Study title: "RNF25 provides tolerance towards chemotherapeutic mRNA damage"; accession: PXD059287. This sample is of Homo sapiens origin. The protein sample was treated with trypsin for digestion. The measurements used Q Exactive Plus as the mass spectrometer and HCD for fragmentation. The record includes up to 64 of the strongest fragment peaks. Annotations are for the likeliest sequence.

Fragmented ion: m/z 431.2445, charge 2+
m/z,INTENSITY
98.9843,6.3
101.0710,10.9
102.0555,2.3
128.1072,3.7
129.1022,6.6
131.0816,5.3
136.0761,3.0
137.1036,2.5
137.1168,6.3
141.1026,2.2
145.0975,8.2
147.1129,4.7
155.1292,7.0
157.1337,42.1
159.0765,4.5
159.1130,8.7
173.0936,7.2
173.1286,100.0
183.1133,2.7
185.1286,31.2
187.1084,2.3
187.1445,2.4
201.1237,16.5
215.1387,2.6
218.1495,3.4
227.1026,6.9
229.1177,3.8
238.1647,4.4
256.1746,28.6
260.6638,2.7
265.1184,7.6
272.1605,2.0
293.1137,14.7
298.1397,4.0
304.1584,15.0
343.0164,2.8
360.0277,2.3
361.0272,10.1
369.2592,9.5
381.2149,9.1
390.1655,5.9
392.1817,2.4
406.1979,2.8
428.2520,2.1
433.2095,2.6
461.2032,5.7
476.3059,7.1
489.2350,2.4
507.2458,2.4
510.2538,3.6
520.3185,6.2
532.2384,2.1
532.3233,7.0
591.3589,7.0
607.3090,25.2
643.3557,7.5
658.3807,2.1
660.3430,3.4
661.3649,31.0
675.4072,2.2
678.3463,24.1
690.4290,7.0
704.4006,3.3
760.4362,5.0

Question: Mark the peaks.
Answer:
* 173.1286 = a2
* 661.3649 = y5
* 256.1746 = y2
* 201.1237 = b2
* 369.2592 = y3
* 643.3557 = y5-H2O
* 155.1292 = y1
* 532.3233 = y4
* 137.1168 = y1-H2O
* 760.4362 = y6
* 238.1647 = y2-H2O
* 136.0761 = imm Y
* 406.1979 = int(EYI)
* 183.1133 = b2-H2O
* 507.2458 = int(EYIT)
* 392.1817 = int(VEY)
* 102.0555 = imm E

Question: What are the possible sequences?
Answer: TVEYITK[+8.0142] (firm)

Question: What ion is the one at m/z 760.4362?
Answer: Ion y6 is the peak at m/z 760.4362: the last 6 residues (VEYITK), charge 1+.

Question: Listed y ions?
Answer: y1, y2, y3, y4, y5 and y6.